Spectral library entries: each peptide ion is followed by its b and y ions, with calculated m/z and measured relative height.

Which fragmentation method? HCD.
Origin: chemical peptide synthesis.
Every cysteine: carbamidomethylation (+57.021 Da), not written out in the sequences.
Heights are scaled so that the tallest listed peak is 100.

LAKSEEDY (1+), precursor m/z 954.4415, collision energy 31
182.081 10 "y1", 185.128 8 "b2", 297.108 7 "y2", 313.223 39 "b3", 400.255 65 "b4", 529.298 39 "b5", 642.225 7 "y5", 658.341 48 "b6"
770.320 100 "y6", 773.368 62 "b7", 841.357 28 "y7"

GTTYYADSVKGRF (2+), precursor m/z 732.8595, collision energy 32
159.076 6 "b2", 260.124 11 "b3", 322.187 3 "y2", 347.206 3 "y6++", 379.209 24 "y3", 404.719 4 "y7++", 423.187 9 "b4", 440.238 13 "y8++"
507.304 22 "y4", 521.769 32 "y9++", 586.251 3 "b5", 603.301 26 "y10++", 606.372 11 "y5", 650.320 4 "b12++", 653.825 20 "y11++", 693.404 54 "y6"
704.349 4 "y12++", 808.431 51 "y7", 879.468 100 "y8", 1042.532 94 "y9", 1205.595 27 "y10", 1306.643 8 "y11"

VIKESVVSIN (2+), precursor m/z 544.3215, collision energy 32
133.061 100 "y1", 213.160 7 "b2", 246.145 22 "y2", 333.177 6 "y3", 421.753 4 "b8++", 432.245 3 "y4", 470.297 6 "b4", 557.329 8 "b5"
656.398 22 "b6", 755.466 14 "b7", 842.498 28 "b8", 875.483 17 "y8", 955.582 4 "b9"